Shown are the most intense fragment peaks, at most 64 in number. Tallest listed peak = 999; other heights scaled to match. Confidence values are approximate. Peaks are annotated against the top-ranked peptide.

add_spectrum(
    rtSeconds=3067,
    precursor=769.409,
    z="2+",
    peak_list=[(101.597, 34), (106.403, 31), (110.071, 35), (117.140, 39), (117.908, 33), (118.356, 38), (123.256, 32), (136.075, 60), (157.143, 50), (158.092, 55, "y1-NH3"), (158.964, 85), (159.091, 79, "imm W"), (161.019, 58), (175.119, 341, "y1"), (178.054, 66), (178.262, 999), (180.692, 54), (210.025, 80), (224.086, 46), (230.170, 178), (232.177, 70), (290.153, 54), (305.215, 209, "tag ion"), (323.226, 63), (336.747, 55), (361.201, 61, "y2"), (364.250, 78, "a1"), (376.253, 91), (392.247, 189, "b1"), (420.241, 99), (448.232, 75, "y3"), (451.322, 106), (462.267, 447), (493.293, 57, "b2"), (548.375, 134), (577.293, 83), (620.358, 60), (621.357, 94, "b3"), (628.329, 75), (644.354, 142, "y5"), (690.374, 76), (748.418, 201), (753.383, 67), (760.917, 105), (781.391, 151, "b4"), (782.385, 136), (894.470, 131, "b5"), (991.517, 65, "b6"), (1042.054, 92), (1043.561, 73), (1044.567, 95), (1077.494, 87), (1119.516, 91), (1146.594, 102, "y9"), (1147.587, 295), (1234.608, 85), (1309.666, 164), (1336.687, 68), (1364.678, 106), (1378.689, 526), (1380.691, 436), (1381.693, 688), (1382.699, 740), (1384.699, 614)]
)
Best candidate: [TMTpro]-STQC[Carbamidomethyl]IPVSWR
Conf.: 99%
PTMs: a TMTpro tag on the N-terminus and carbamidomethylation on C4; Monoisotopic mass: 1536.8043 Da; Share of listed intensity explained: 19%; Cleavages seen: 9 of 9; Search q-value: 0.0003; Protein's organism: Mus musculus; Precursor neutral mass: 1536.803 Da; Stretches of unproven order: none

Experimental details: Derived from Mus musculus. Recorded for this sample: material: heart. The peptides come from proteins digested with trypsin. Tandem mass spectra were obtained on Orbitrap Fusion Lumos by means of HCD fragmentation.